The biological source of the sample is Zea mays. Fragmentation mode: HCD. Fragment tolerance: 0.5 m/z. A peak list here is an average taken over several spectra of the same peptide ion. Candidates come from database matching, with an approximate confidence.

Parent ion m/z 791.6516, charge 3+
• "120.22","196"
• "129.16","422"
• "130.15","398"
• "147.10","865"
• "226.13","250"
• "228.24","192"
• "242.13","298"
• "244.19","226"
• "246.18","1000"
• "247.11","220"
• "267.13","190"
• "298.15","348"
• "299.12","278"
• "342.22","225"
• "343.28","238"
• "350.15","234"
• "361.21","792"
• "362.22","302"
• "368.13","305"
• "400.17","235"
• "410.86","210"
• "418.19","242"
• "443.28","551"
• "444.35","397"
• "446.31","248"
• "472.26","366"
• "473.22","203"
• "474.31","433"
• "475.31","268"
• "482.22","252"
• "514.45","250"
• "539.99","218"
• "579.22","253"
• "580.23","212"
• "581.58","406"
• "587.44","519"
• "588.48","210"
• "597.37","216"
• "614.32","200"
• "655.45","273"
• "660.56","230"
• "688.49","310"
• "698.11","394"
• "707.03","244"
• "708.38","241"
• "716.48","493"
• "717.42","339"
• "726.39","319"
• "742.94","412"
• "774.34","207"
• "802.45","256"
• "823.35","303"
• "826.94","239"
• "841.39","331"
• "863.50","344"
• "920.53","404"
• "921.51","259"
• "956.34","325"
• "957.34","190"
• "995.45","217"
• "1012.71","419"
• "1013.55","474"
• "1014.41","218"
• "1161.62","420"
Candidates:
  ETHNDEDDGTGS[+79.9663]DGFELIDVK: 85%
  ETHNDEDDGT[+79.9663]GSDGFELIDVK: 15%
Modified residues: phosphorylation on S12; Chemical formula: C94H142N25O45P; Calculated mass: 2371.9329 Da; Bonds covered: 14 of 20; Order not shown by the fragments: E1-H3, G9-D13
Peaks accounted for, assuming the first:
ion	m/z
immonium F	120.22
y1-H2O	129.16
y1	147.10
y2-H2O	228.24
y2	246.18
y3-H2O	343.28
b3-H2O	350.15
y3	361.21
b3	368.13
y4	474.31
b4	482.22
b5-H2O	579.22
y5	587.44
y5 isotope	588.48
b5	597.37
b14-H3PO4^2+	707.03
b6-H2O	708.38
y6	716.48
b6	726.39
b7-H2O	823.35
b7	841.39
y7	863.50
y8	920.53
y8 isotope	921.51
b8	956.34
b8 isotope	957.34